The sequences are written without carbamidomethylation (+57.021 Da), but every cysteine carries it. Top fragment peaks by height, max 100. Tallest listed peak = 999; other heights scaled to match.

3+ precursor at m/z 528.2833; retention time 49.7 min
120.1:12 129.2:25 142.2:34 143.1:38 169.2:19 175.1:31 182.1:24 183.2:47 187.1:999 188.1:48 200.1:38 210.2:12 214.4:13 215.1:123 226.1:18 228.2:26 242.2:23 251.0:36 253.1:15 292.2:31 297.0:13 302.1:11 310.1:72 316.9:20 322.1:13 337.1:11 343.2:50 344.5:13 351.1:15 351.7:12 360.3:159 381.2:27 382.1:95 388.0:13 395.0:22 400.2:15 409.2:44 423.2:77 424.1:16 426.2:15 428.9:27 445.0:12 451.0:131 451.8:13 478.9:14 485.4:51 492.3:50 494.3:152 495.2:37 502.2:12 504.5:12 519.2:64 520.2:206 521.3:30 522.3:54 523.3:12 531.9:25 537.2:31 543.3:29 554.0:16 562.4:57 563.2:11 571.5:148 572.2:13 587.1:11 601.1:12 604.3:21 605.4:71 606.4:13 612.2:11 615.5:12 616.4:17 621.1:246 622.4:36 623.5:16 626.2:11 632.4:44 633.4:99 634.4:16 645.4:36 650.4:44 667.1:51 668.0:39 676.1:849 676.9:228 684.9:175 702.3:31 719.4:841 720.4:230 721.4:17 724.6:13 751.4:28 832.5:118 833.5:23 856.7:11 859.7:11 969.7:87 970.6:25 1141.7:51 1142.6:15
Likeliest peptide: TIQVGDHLPQATFR (0.99)
Mods: none | Formula: C70H111N21O21 | Error: +1.1 ppm | Matched intensity: 67% | Backbone bonds with an ion: 9 of 13 | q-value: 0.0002
Explained peaks:
* 175.1 = y(1)
* 423.2 = y(3)
* 494.3 = y(4)
* 719.4 = y(6)
* 360.3 = y(6)++
* 832.5 = y(7)
* 969.7 = y(8)
* 485.4 = y(8)++
* 1141.7 = y(10)
* 571.5 = y(10)++
* 621.1 = y(11)++
* 684.9 = y(12)++
* 215.1 = b(2)
* 343.2 = b(3)
* 751.4 = b(7)
* 604.3 = y(5)-H2O
* 605.4 = y(5)-NH3
* 702.3 = y(6)-NH3
* 676.1 = y(12)-H2O++
* 451.0 = y(12)-H2O+++
* 187.1 = a(2)
* 424.1 = y(3) isotope
* 495.2 = y(4) isotope
* 606.4 = y(5)-NH3 isotope
* 720.4 = y(6) isotope
* 833.5 = y(7) isotope
* 970.6 = y(8) isotope

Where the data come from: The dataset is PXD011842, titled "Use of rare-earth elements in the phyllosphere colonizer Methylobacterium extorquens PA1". The sample material stems from Methylorubrum extorquens PA1. The study examines how rare-earth elements such as La3+ regulate methanol dehydrogenases and other proteins in the phyllosphere bacterium Methylobacterium extorquens PA1. Proteomes of bacteria recovered from Arabidopsis thaliana leaves (in planta) were compared with those of bacteria grown on plates, and La3+-regulated proteins were identified in defined media. The sample: strain: PA1; material: bacterial cells. The peptides come from proteins digested with trypsin. MS instrument: Orbitrap Fusion | fragmentation: HCD. Fragment tolerance: 0.5 m/z.